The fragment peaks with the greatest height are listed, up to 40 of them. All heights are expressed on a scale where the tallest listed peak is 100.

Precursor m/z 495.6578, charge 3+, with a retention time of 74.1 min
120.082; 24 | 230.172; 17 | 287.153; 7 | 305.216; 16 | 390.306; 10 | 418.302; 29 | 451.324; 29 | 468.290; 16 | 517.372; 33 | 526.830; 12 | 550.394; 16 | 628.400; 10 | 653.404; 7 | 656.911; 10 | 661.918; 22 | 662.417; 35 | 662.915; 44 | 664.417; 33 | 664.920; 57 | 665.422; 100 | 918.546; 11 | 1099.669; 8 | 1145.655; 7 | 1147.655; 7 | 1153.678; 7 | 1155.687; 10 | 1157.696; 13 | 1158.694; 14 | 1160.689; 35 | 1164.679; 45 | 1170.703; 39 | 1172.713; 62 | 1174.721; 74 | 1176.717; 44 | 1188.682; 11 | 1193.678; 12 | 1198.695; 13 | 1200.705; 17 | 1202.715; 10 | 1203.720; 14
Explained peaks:
- 120.082: F immonium
- 305.216: tag ion
- 390.306: a1+
- 418.302: b1+
- 451.324: y1+
- 468.290: b5++
- 517.372: b2+
- 550.394: y2+
- 665.422: y3+
- 918.546: b5-NH3+
Peptide candidates:
- [+304.2071]-LVFRDVK[+304.2071], probability 0.98
Mods: a TMTpro tag on the N-terminus and a TMTpro tag on K7
Elemental formula: C57[13C]14H119N13[15N]4O16
Calculated monoisotopic mass: 1483.9372 Da
Intensity explained: 29%
Cleavages seen: 5 of 6
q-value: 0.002
Protein's organism: Mus musculus

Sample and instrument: Sample from Mus musculus. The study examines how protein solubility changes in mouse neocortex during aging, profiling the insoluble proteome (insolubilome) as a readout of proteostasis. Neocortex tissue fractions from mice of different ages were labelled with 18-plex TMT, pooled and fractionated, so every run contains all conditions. Sample details: run type: fraction series; material: neocortex; fraction: basic pH fraction 30. enzyme=trypsin. Recorded with HCD fragmentation (instrument: Orbitrap Exploris 480).